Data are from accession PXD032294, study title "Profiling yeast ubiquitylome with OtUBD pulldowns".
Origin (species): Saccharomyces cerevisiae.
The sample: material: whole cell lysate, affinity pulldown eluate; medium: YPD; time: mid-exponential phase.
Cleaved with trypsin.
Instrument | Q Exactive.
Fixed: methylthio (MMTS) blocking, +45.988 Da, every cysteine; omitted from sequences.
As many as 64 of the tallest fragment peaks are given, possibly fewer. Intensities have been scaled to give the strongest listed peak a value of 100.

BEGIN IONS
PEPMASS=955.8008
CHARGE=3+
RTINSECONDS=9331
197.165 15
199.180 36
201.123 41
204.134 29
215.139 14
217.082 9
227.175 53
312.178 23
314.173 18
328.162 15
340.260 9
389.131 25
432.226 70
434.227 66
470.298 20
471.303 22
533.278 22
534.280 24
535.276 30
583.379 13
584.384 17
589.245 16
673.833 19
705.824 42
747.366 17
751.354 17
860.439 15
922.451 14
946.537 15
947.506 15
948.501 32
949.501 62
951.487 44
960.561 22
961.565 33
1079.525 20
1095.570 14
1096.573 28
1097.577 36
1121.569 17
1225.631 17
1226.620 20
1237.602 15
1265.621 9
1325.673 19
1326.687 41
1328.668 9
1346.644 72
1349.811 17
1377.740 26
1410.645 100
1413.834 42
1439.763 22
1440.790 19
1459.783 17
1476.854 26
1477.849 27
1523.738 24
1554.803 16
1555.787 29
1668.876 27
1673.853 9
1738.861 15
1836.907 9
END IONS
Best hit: SLTDGDINNVVDVLPSFEM[Oxidation]YNTLHR
Confidence in the match: strong
Other candidates: none
Modifications: oxidation on M19
Molecular formula: C124H193N33O43S
Monoisotopic mass: 2864.3651 Da
Precursor mass error: +5.4 ppm
Share of listed intensity explained: 20%
Cleavages seen: 6 of 24
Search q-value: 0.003
Species: Saccharomyces cerevisiae
Peak identities:
312.178 → y2
1410.645 → y11
705.824 → y11++
1523.738 → y12
1836.907 → y15
201.123 → b2
589.245 → b6
1346.644 → y11-CH4SO